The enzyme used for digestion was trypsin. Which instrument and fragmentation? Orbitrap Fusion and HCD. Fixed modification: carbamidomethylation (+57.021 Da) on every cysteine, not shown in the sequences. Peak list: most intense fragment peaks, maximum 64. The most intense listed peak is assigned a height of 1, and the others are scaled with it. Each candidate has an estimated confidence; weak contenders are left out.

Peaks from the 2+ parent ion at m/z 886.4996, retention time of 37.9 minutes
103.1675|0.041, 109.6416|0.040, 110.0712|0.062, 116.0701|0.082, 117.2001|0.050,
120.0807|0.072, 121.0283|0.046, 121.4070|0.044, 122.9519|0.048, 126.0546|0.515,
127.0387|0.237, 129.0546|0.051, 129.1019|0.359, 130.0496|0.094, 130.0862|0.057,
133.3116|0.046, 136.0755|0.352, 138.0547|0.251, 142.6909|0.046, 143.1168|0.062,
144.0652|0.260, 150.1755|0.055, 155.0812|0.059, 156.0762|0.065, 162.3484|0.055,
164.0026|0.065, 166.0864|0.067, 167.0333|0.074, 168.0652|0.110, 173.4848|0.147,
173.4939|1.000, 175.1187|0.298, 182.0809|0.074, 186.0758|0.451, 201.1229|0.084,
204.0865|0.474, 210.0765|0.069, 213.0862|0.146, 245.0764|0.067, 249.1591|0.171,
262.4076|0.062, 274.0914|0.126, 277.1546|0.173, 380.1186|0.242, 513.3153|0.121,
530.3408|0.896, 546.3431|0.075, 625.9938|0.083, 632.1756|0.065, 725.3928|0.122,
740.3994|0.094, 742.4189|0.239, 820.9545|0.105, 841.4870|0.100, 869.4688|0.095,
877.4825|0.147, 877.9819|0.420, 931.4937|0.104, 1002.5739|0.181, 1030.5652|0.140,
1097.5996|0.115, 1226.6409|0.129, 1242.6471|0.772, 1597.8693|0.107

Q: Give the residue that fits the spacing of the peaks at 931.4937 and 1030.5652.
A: The gap comes to 99.0715. The residue that fits is valine (V), residue mass 99.0684.

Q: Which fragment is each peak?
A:
mz,ion
175.1187,y1
530.3408,y4
742.4189,y6
841.4870,y7
1097.5996,y9
1226.6409,y10
277.1546,b2
546.3431,b4
931.4937,b7
1030.5652,b8
1242.6471,b10
1597.8693,b13
513.3153,y4-17
725.3928,y6-17
249.1591,a2
1002.5739,a8
877.4825,prec-18^2
877.9819,prec-17^2
213.0862,int. PD
136.0755,immonium Y

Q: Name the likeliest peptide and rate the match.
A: {"LYLREQQVPDLKNR": "almost certain, 99%"}

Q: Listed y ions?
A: y1, y4, y6, y7, y9 and y10.

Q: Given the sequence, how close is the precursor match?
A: m/z (calc) = 886.4943; error = +6.0 ppm.

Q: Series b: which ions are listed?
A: b2, b4, b7, b8, b10 and b13.